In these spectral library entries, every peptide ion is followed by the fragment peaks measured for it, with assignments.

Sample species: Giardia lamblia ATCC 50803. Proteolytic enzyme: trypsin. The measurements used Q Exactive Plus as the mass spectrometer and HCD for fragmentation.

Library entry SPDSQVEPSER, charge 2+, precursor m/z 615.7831
```text
- [86.097,40]
- [87.056,12]
- [97.029,11]
- [101.071,35] = imm. Q
- [102.055,14] = imm. E
- [110.072,21]
- [112.051,45]
- [129.102,63]
- [133.043,17]
- [136.062,100]
- [136.075,12]
- [143.081,10]
- [147.113,22]
- [157.097,45] = a2
- [175.119,43] = y1
- [185.092,32] = b2
- [213.087,27]
- [250.093,11]
- [263.102,14]
- [272.171,13]
- [281.113,21]
- [282.110,17] = b3-18
- [291.097,13]
- [300.118,41] = b3
- [405.140,28]
- [477.253,10]
- [488.246,78] = y4
- [515.208,12] = b5
- [568.304,15]
- [572.268,27] = y10^2
- [577.308,43]
- [607.787,14]
- [637.260,16]
- [708.298,43]
- [716.359,57] = y6
- [844.417,18] = y7
- [845.409,11]
- [921.412,11]
- [931.446,34] = y8
- [1046.468,26] = y9
```
Match confidence: high, 99%

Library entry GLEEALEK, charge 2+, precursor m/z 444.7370
```text
- [66.599,5]
- [70.066,42]
- [72.081,17]
- [73.047,5]
- [74.061,6]
- [84.045,6] = imm. E-18
- [84.081,7] = imm. K-17
- [86.097,100] = imm. L/I
- [99.092,6]
- [101.071,6]
- [102.055,10] = imm. E
- [110.071,9]
- [120.081,16]
- [129.102,10] = y1-18
- [130.086,6] = y1-17
- [143.118,97] = a2
- [147.113,12] = y1
- [171.113,30] = b2
- [173.128,31]
- [175.119,7]
- [185.128,5] = int AL
- [187.144,30]
- [199.107,5]
- [201.123,11]
- [215.139,10]
- [258.144,10] = y2-18
- [272.172,6]
- [276.156,10] = y2
- [330.129,6] = int EEA
- [336.159,5]
- [359.028,12]
- [367.270,12]
- [389.240,8] = y3
- [409.292,37]
- [427.302,57]
- [460.276,13] = y4
- [531.315,5]
- [589.320,8] = y5
- [673.424,7]
- [718.362,23] = y6
```
Match confidence: high, 99%